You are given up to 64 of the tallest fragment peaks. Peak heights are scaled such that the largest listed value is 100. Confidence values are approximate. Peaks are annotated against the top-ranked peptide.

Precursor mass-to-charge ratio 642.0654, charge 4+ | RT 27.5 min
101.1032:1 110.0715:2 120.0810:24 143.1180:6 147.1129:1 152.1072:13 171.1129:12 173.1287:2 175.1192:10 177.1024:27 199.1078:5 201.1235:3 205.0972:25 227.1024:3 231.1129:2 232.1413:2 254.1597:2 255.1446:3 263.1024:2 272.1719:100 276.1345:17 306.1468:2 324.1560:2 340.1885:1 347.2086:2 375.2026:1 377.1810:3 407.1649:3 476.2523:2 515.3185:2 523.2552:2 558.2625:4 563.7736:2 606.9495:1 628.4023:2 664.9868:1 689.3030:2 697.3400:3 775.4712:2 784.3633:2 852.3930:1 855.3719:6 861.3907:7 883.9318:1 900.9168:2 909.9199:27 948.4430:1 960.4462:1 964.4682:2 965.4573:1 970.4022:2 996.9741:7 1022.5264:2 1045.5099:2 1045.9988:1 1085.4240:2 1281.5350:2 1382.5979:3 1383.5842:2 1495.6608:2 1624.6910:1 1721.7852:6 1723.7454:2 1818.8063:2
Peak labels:
272.1719  y2
177.1024  a2
205.0972  b2
120.0810  immonium F
276.1345  b3
171.1129  int AV
175.1192  y1
996.9741  y16^2+
143.1180  int AV-CO
199.1078  int TP
407.1649  int PGHD
697.3400  y17^3+
201.1235  int VT
227.1024  int PE
255.1446  y2-NH3
563.7736  y9^2+
324.1560  int PPE
306.1468  int PPE-H2O
110.0715  immonium H
1045.5099  y17^2+
254.1597  y2-H2O
347.2086  a4
476.2523  b5
173.1287  int VT-CO
883.9318  y14^2+
664.9868  y16^3+
948.4430  y15^2+
375.2026  b4
340.1885  int PEL
Proposed peptide: GFAVTPPELTK(cr)DDERYPGHDPR
Estimated probability: 90%
Close rivals: none in contention
Modified residues: crotonylation on K11; Calculated mass: 2564.2296 Da; Intensity explained: 70%; Backbone bonds with an ion: 10 of 21; Protein's organism: Escherichia coli; Neutral mass: 2564.232 Da; Order not fixed by the main ion series: G1-F2, L9-D13, E14-D20

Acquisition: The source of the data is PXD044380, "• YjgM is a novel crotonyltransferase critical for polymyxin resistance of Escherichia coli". Organism of origin: Escherichia coli. Conditions of this sample: material: whole-cell protein; genotype: wild type; extract: crotonyl-lysine peptide enrichment. Digestion of the proteins employed trypsin. Fragmentation: HCD; instrument: Q Exactive.